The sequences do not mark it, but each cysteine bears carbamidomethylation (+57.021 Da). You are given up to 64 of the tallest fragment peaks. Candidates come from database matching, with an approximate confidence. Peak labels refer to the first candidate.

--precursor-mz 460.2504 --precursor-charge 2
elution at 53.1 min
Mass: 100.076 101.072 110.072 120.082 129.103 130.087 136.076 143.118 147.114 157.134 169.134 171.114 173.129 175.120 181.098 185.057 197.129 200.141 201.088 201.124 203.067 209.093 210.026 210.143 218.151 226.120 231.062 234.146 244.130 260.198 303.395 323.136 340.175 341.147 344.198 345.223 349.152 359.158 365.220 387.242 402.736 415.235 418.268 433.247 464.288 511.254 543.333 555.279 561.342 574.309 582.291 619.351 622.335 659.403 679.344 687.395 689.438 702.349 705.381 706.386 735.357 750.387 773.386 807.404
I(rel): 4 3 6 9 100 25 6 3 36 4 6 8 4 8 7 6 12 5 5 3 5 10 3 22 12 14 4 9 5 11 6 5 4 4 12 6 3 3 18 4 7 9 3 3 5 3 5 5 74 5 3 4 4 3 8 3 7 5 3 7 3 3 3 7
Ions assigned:
  147.114 y1 +K
  218.151 y2 +A
  365.220 y3 +F
  464.288 y4 +V
  561.342 y5 +P
  689.438 y6 +K
  345.223 y6^2
  402.736 y7^2 +D
  231.062 b2 +DD
  359.158 b3 +K
  555.279 b5 +PV
  702.349 b6 +F
  773.386 b7 +A
  129.103 y1-H2O
  130.087 y1-NH3
  200.141 y2-H2O
  201.124 y2-NH3
  341.147 b3-H2O
  203.067 a2
  344.198 internal PVF
  415.235 internal PVFA
  120.082 immonium F
Assignment: DDKPVFAK
Confidence: 99%
Modified residues: none; Elemental formula: C42H66N10O13; Precursor error: +5.6 ppm; Explained intensity: 60%; Cleavages seen: 7 of 7; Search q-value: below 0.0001; Source protein: Delta(3,5)-Delta(2,4)-dienoyl-CoA isomerase, mitochondrial (Dmel\CG9577, Q9W5W8); Position in protein: 304-311; Taxon: Drosophila melanogaster; Precursor neutral mass: 918.486 Da; Residues the ladder does not order: none

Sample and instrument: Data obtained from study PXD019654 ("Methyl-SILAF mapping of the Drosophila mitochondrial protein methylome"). In terms of species, the sample is from Drosophila melanogaster. Proteins were proteolysed with trypsin. How were the ions fragmented? By HCD.